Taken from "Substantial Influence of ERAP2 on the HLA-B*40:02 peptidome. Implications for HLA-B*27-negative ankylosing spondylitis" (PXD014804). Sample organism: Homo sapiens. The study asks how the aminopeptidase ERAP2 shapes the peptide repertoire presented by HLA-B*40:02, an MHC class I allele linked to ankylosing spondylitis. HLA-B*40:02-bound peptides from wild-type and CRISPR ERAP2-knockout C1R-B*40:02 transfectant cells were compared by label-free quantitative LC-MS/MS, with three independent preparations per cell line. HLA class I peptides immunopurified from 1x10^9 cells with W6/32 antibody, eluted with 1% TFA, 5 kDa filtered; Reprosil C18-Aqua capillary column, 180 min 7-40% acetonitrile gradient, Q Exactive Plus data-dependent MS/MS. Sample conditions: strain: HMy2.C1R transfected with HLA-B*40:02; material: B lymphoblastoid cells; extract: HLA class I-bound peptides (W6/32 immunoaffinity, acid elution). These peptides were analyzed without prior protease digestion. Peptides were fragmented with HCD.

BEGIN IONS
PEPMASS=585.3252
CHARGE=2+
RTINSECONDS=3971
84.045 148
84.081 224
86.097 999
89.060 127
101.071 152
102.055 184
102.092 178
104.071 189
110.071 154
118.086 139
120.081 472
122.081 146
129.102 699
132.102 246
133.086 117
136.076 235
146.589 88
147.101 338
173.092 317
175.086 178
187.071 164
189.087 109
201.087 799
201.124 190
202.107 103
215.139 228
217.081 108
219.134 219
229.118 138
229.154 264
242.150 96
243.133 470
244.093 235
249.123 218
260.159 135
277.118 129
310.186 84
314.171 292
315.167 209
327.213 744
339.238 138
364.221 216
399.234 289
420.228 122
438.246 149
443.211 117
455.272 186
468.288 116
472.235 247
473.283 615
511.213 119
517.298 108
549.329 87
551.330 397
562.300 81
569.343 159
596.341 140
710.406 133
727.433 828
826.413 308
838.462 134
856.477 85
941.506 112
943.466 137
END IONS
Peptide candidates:
- AELEPLKEQL, probability 0.99
Calculated mass: 1168.6340 Da | Mass error: +1.6 ppm | Matched intensity: 40% | Backbone bonds with an ion: 6 of 9 | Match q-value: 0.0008 | From protein: Calcium-binding and coiled-coil domain-containing protein 1 (CALCOCO1, Q9P1Z2) | Residues: 336-345 | Order not fixed by the main ion series: A1-E2, P5-L6, K7-E8
Peak assignments: 84.045 (imm E-H2O) | 84.081 (imm K-NH3) | 86.097 (imm L/I) | 101.071 (imm Q) | 102.055 (imm E) | 132.102 (y1) | 173.092 (a2) | 201.087 (b2) | 242.150 (y2-H2O) | 243.133 (y2-NH3) | 260.159 (y2) | 314.171 (b3) | 339.238 (PLK internal) | 364.221 (y6++) | 420.228 (y7-NH3++) | 443.211 (b4) | 517.298 (y4) | 596.341 (PLKEQ internal) | 710.406 (y6-NH3) | 727.433 (y6) | 838.462 (y7-H2O) | 856.477 (y7)